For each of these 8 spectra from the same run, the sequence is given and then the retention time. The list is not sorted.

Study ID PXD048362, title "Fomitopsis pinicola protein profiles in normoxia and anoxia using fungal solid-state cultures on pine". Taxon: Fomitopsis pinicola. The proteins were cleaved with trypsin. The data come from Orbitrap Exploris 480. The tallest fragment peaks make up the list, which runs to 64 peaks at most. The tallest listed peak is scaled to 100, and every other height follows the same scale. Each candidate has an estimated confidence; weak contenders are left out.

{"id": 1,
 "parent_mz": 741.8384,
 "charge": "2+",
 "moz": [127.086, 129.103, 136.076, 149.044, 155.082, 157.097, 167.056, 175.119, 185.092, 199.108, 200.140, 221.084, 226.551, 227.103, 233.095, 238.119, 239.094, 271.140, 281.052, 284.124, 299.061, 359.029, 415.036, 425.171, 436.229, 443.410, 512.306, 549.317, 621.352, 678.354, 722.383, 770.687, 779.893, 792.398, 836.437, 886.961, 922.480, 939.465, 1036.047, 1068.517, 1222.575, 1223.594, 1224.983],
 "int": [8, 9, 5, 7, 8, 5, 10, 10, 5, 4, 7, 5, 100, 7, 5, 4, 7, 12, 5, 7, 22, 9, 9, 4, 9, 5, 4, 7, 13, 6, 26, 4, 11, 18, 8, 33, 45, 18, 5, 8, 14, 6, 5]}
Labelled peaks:
175.119  y1
436.229  y3
549.317  y4
678.354  y5
792.398  y6
939.465  y7
1068.517  y8
1222.575  y10
233.095  a2
Shortlist:
  EMGPEFNELFNR, probability 0.99
Eluted at 76.6 min

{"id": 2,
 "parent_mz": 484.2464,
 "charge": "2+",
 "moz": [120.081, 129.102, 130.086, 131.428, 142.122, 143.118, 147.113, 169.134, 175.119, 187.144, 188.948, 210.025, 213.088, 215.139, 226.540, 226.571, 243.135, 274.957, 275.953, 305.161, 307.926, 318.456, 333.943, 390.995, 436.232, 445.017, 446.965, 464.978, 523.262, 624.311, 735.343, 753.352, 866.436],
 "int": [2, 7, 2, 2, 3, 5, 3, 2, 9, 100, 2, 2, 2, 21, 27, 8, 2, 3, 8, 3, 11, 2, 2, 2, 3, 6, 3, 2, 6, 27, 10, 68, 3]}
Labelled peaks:
175.119  y1
436.232  y3
523.262  y4
624.311  y5
753.352  y6
866.436  y7
215.139  b2
305.161  y2-NH3
735.343  y6-H2O
187.144  a2
243.135  int(LE)
120.081  Imm-F
Shortlist:
  TLETSNFR, probability 0.99
Eluted at 24.3 min

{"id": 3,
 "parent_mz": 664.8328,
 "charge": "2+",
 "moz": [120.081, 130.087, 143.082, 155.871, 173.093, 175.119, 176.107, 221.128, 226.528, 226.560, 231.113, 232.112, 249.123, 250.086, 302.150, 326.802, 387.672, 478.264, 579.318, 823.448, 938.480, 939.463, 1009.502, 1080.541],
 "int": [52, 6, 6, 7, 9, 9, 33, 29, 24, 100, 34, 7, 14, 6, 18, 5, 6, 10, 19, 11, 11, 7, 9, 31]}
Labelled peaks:
478.264  y4
579.318  y5
823.448  y7
938.480  y8
1009.502  y9
1080.541  y10
249.123  b2
130.087  y1-NH3
231.113  b2-H2O
302.150  b3-H2O
221.128  a2
143.082  int(AA)
173.093  int(TA)
120.081  Imm-F
Shortlist:
  FTAADMLTSLMK, probability 0.99
Eluted at 97.2 min

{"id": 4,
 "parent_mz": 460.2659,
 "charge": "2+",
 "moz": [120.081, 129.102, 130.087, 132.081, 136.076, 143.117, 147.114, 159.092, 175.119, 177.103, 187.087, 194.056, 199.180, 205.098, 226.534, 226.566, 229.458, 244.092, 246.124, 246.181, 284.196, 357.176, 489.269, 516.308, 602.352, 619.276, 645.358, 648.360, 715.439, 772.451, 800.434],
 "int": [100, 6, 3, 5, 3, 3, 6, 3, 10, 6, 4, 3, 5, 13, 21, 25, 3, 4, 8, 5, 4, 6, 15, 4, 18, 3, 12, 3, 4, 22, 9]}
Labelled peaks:
147.114  y1
246.181  y2
489.269  y4
602.352  y5
715.439  y6
772.451  y7
205.098  b2
129.102  y1-H2O
130.087  y1-NH3
187.087  b2-H2O
177.103  a2
244.092  int(DQ)
284.196  int(GLI)
357.176  int(IDQ)
120.081  Imm-F
Shortlist:
  FGLIDQVK, probability 0.99
Eluted at 53.7 min

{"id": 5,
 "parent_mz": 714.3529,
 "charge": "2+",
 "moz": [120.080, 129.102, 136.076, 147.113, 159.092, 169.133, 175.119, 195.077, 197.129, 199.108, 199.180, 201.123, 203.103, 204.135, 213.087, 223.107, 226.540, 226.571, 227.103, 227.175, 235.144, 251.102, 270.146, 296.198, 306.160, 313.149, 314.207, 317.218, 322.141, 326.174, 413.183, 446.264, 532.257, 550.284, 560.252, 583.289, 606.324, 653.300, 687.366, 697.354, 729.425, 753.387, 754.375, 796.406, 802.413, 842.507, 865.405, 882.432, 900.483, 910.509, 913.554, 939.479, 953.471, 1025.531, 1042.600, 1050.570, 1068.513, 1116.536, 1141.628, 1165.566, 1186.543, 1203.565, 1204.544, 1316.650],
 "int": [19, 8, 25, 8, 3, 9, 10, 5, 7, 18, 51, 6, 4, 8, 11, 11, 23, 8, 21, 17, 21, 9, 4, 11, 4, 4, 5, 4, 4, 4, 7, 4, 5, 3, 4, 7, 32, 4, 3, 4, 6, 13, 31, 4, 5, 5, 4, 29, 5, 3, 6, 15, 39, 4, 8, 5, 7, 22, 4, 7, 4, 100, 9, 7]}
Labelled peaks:
147.113  y1
606.324  y6
753.387  y7
939.479  y8
1068.513  y9
1165.566  y10
583.289  y10++
129.102  y1-H2O
235.144  a2
313.149  int(PGAS)
413.183  int(PEW)
560.252  int(PEWF)
120.080  Imm-F
136.076  Imm-Y
159.092  Imm-W
Shortlist:
  YVPEWFPGASFK, probability 0.99
Eluted at 81.5 min

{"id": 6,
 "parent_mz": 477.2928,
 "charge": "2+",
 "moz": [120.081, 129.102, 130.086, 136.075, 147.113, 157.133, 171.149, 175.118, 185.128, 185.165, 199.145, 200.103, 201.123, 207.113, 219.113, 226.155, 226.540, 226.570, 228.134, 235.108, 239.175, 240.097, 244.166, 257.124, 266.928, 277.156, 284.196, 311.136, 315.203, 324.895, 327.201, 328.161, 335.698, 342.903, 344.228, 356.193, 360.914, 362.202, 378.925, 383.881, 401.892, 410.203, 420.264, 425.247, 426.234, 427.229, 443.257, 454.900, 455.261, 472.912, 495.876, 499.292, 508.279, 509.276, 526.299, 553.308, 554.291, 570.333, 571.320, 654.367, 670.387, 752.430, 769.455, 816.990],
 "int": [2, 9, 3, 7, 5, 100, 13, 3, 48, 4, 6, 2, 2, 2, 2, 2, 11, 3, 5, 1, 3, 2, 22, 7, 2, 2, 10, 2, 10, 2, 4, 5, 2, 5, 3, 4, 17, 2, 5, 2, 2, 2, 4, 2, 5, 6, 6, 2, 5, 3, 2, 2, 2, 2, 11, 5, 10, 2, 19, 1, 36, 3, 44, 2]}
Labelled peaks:
147.113  y1
244.166  y2
315.203  y3
443.257  y4
571.320  y5
670.387  y6
335.698  y6++
769.455  y7
185.128  b2
284.196  b3
129.102  y1-H2O
130.086  y1-NH3
226.155  y2-H2O
425.247  y4-H2O
426.234  y4-NH3
554.291  y5-NH3
752.430  y7-NH3
157.133  a2
171.149  int(VV-CO)
199.145  int(VV)
200.103  int(QA)
228.134  int(VQ)
257.124  int(QQ)
327.201  int(VVQ)
328.161  int(QQA)
356.193  int(VQQ)
427.229  int(VQQA)
455.261  int(VVQQ)
Shortlist:
  AIVVQQAPK, probability 0.99
Eluted at 20.6 min

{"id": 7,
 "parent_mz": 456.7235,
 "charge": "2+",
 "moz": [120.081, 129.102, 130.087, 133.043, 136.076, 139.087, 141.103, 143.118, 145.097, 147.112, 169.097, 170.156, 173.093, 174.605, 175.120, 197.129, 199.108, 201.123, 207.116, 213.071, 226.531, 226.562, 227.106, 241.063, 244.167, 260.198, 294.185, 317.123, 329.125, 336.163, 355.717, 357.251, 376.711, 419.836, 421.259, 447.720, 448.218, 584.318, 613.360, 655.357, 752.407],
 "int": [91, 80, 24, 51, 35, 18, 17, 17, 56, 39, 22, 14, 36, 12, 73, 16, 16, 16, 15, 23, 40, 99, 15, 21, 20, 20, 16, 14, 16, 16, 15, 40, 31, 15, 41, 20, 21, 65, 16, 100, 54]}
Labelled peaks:
175.120  y1
421.259  y3
584.318  y4
655.357  y5
752.407  y6
376.711  y6++
329.125  b3
133.043  a1
447.720  p-H2O++
448.218  p-NH3++
141.103  int(PA-CO)
169.097  int(PA)
120.081  Imm-F
136.076  Imm-Y
Shortlist:
  C[Carbamidomethyl]PAYFVR, probability 0.95
Eluted at 32.8 min

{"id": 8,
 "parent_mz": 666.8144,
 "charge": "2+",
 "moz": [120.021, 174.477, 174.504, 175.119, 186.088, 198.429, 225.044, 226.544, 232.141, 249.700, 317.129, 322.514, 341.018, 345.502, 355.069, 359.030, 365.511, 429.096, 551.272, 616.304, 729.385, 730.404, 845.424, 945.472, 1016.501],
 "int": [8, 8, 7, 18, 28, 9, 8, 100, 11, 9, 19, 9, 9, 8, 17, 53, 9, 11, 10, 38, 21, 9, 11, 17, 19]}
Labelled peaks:
175.119  y1
616.304  y5
729.385  y6
945.472  y8
1016.501  y9
186.088  b2
317.129  b3
Shortlist:
  ANMATDIPESQR, probability 0.99
Eluted at 27.7 min